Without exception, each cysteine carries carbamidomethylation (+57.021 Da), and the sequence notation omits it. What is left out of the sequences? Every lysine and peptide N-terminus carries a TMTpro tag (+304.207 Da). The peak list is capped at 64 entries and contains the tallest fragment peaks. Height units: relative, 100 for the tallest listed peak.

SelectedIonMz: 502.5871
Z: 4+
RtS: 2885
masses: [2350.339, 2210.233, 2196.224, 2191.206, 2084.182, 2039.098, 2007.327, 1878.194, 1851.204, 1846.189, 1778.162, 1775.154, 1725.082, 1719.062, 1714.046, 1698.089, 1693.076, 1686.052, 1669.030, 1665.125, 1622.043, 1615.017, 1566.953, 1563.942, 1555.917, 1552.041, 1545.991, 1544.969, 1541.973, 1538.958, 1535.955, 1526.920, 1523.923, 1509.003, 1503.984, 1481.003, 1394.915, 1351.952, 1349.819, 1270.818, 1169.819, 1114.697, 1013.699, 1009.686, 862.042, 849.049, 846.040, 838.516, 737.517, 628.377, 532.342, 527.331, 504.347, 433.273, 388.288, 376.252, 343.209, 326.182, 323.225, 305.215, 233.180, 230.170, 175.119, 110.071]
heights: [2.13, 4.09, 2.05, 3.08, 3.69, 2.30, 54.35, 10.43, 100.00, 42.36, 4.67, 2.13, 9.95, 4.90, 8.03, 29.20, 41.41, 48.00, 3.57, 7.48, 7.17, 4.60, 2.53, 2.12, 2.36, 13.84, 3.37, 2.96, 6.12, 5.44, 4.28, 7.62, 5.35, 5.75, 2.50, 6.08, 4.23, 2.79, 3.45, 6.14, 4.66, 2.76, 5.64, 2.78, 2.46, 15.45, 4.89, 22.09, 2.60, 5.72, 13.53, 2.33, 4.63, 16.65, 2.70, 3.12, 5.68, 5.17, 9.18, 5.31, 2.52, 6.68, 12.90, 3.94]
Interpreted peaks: {"y1 +R": 175.119, "y3 +PA": 343.209, "y5 +AI": 527.331, "y6 +T": 628.377, "y8 +PI": 838.516, "y9 +K": 1270.818, "b1 +K": 737.517, "b2 +K": 1169.819, "b5 +PIT": 1481.003, "b6 +A": 1552.041, "b7 +I": 1665.125, "y3-NH3": 326.182, "precursor": 2007.327, "intact tag": 305.215}
Interpretation: KKPITAIPAR (confidence 90%)
Precursor mass error: +0.3 ppm; Bonds covered: 7 of 9; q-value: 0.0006; Taxon: Rattus norvegicus; Measured neutral mass: 2006.319 Da

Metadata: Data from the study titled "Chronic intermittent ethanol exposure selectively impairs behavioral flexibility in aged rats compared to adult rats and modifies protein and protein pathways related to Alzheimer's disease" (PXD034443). In terms of species, the sample is from Rattus norvegicus. Experimental condition: material: hippocampus; time: young adult (8 weeks old at start); tmt mix: ethanol gavage and water gavage rats; fraction: 3. Digestion: trypsin. Spectrometer: Q Exactive HF.